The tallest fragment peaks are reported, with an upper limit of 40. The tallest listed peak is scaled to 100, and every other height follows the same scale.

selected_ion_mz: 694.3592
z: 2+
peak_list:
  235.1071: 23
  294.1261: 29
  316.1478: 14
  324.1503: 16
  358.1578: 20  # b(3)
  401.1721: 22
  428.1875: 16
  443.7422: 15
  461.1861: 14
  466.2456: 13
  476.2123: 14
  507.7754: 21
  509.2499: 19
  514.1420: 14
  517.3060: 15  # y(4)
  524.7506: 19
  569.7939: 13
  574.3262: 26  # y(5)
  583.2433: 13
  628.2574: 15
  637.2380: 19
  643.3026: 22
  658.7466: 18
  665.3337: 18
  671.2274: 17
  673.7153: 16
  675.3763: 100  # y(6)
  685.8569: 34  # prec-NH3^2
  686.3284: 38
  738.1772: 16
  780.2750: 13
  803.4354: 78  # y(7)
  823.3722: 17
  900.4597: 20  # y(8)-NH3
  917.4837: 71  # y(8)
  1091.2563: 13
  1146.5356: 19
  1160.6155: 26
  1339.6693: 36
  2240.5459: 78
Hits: {"LDELNQTGQTLR": "near certain"}
Chemical formula: C57H98N18O22 | Calculated mass: 1386.7103 Da | Precursor mass error: -4.7 ppm | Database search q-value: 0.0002 | Stretches of unproven order: L1-E3, Q9-R12

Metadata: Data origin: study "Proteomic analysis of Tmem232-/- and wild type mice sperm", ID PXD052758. Organism(s): Mus musculus. Conditions of this sample: material: sperm from caudal epididymis; time: 8 weeks old; multiplexed genotypes: Tmem232 knockout and wild type. Proteins were proteolysed with trypsin. The spectra were recorded on timsTOF Pro. Fragments with a clear isotope pattern were recalculated as singly charged ions.